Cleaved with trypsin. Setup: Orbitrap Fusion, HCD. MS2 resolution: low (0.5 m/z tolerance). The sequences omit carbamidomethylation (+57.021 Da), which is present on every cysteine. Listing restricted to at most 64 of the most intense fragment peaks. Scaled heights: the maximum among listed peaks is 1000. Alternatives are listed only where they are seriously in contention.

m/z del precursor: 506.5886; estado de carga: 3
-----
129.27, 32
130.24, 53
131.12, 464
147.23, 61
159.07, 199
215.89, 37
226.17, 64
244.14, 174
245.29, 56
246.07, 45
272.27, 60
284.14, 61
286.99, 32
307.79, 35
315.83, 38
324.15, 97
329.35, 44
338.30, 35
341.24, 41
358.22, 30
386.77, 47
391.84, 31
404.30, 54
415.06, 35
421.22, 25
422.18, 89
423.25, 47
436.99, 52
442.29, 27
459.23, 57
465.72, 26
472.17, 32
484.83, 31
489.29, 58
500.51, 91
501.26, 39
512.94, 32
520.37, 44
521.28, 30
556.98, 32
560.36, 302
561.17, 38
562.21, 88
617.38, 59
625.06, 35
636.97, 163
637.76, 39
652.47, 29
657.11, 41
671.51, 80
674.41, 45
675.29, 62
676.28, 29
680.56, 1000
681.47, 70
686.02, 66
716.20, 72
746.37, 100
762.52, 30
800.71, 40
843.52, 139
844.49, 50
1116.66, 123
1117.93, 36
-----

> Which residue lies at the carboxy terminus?
Residue: lysine (K).

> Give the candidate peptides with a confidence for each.
SASCRIPWTTNPK, 0.99

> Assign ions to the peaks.
147.23 → y1
244.14 → y2
358.22 → y3
459.23 → y4
560.36 → y5
746.37 → y6
843.52 → y7
422.18 → y7++
556.98 → y9++
636.97 → y10++
680.56 → y11++
562.21 → b5
675.29 → b6
338.30 → b6++
386.77 → b7++
226.17 → y2-H2O
671.51 → y11-H2O++
131.12 → a2
500.51 → prec-H2O+++
561.17 → y5 isotope
676.28 → b6 isotope
844.49 → y7 isotope

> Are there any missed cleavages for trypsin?
1 missed, following R5.

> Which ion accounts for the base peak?
The peak at m/z 680.56 is assigned to y11++, which represents the last 11 residues (SCRIPWTTNPK), charge 2+.

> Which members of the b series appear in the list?
b5, b6 and b7.

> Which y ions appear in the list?
y1, y2, y3, y4, y5, y6, y7, y9, y10 and y11.